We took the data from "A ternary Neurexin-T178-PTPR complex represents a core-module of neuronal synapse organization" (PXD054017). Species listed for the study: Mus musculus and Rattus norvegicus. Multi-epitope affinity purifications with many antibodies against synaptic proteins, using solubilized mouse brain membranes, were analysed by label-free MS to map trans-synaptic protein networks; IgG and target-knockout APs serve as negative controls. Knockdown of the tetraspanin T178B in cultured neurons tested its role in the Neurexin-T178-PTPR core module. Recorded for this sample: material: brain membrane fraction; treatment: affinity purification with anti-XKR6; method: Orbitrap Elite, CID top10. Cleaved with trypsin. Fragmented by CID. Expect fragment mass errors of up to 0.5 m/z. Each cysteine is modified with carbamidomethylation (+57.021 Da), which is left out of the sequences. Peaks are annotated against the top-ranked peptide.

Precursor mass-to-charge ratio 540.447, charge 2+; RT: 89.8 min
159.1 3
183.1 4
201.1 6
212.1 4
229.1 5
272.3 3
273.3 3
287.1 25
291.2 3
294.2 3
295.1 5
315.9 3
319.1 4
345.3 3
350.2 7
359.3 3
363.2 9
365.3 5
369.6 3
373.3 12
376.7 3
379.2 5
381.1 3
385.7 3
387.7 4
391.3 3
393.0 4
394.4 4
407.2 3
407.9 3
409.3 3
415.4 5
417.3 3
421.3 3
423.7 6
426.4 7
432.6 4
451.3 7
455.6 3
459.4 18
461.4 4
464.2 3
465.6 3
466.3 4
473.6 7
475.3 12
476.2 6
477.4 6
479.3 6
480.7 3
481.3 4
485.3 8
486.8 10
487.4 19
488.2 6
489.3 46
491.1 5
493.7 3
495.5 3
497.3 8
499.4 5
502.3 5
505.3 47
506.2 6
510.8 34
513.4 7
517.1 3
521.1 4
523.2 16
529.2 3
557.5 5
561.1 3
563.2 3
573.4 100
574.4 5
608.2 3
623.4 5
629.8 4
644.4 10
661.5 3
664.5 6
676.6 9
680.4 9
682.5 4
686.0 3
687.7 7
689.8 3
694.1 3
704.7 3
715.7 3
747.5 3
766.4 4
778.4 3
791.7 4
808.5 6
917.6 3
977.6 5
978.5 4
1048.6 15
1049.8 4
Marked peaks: none made
Ranked matches: none found
Observed mass: 1078.879 Da